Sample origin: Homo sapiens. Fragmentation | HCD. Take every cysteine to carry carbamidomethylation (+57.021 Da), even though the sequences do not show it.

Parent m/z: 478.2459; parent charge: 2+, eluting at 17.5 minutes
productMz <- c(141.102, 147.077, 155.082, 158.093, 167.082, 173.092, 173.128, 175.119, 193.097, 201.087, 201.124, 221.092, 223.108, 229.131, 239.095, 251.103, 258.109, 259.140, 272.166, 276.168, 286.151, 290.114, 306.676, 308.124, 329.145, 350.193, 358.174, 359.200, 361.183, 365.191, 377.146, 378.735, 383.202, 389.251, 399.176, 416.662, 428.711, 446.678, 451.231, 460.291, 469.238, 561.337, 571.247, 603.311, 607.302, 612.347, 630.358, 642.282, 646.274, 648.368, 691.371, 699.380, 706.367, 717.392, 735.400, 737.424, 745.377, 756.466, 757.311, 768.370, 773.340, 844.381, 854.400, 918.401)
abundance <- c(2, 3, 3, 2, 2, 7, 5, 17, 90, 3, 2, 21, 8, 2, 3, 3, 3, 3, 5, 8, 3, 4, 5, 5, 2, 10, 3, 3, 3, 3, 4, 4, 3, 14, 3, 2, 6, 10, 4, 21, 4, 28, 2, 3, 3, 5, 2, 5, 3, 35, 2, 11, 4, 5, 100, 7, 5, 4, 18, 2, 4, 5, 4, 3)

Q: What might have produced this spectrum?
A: GYSSTAITR
Probability: 0.99

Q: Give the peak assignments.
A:
y1 175.119
y2 276.168
y3 389.251
y4 460.291
y5 561.337
y6 648.368
y7 735.400
b2 221.092
b3 308.124
y1-NH3 158.093
y2-NH3 259.140
y5-H2O^2+ 272.166
y6-H2O 630.358
y7-H2O 717.392
y7-H2O^2+ 359.200
b3-H2O 290.114
b4-H2O 377.146
a2 193.097
precursor-H2O^2+ 469.238
int. TA-H2O 155.082
int. TA 173.092
int. YS-CO 223.108
int. YS 251.103

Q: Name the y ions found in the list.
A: y1, y2, y3, y4, y5, y6 and y7.

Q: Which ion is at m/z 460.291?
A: That peak, m/z 460.291, is y4: the last 4 residues (AITR), charge 1+.

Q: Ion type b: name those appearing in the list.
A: b2 and b3.

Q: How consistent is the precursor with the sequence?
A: The theoretical m/z is 478.2458, which gives an error of +0.2 ppm.